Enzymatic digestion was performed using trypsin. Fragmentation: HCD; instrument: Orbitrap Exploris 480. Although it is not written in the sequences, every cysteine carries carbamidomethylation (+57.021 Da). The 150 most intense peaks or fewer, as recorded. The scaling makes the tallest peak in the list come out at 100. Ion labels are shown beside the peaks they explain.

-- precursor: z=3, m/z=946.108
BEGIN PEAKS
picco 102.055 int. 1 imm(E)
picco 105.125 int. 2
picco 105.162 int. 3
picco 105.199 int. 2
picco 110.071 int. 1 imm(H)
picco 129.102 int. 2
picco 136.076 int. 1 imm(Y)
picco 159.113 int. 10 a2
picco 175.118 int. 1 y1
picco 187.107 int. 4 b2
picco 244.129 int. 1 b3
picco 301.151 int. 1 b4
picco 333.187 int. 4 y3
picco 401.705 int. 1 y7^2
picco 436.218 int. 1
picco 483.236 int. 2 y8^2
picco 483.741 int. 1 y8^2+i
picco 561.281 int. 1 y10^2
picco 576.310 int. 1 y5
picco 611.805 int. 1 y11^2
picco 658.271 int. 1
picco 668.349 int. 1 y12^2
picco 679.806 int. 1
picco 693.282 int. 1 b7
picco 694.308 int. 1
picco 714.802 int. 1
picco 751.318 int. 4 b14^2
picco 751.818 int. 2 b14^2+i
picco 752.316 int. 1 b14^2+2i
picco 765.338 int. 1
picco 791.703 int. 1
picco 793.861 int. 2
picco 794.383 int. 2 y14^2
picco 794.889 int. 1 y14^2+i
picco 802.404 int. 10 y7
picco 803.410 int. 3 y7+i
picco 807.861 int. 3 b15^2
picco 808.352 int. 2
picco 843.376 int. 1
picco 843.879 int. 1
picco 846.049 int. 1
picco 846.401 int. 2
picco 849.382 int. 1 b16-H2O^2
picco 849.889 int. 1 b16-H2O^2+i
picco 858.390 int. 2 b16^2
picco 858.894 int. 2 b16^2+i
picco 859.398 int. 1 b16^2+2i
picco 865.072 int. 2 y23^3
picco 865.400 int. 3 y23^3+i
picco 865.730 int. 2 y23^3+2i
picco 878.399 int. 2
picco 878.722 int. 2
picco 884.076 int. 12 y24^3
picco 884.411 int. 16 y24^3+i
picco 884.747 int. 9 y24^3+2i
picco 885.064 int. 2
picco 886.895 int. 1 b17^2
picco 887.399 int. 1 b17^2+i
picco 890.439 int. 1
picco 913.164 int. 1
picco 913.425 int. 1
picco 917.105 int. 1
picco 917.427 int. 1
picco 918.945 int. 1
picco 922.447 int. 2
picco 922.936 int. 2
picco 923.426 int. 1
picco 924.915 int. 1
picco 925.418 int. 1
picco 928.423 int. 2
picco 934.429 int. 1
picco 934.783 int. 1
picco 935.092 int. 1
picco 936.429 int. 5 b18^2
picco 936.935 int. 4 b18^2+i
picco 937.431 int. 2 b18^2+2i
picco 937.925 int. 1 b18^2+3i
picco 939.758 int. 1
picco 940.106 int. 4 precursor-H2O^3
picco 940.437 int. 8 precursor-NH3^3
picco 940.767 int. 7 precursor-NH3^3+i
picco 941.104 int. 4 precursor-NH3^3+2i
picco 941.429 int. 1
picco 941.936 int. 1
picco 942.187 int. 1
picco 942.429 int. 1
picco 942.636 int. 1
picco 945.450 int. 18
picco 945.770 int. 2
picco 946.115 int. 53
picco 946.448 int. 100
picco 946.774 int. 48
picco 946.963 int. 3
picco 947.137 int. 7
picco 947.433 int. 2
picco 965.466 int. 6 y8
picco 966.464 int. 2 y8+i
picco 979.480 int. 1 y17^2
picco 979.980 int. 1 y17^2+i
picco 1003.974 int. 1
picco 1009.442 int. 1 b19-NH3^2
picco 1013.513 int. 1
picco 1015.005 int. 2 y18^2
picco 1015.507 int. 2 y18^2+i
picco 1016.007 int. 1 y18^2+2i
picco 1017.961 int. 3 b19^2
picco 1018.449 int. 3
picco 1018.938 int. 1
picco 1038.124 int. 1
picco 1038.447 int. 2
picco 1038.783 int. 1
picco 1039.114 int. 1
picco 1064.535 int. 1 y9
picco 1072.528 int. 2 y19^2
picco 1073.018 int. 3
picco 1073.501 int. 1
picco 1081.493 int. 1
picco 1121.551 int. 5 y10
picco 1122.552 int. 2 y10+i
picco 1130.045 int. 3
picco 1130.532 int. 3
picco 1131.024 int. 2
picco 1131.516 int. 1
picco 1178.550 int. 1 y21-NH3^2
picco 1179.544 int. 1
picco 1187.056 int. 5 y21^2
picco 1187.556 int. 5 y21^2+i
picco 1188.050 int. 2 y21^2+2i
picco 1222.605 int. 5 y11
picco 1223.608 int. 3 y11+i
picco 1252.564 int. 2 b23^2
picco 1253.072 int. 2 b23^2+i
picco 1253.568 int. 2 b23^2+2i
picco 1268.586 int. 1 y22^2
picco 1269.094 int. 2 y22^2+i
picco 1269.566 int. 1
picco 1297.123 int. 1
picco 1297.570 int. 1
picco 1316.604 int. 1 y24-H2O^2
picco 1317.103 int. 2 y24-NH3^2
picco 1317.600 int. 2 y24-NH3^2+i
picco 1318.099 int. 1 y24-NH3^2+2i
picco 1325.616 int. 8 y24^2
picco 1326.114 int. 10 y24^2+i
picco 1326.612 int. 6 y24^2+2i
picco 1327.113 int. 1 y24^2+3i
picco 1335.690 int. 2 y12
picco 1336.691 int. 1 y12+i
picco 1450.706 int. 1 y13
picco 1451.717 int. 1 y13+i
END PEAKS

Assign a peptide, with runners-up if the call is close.
SVGGYNDDANKQHDITGVYPEKDTGR (99%)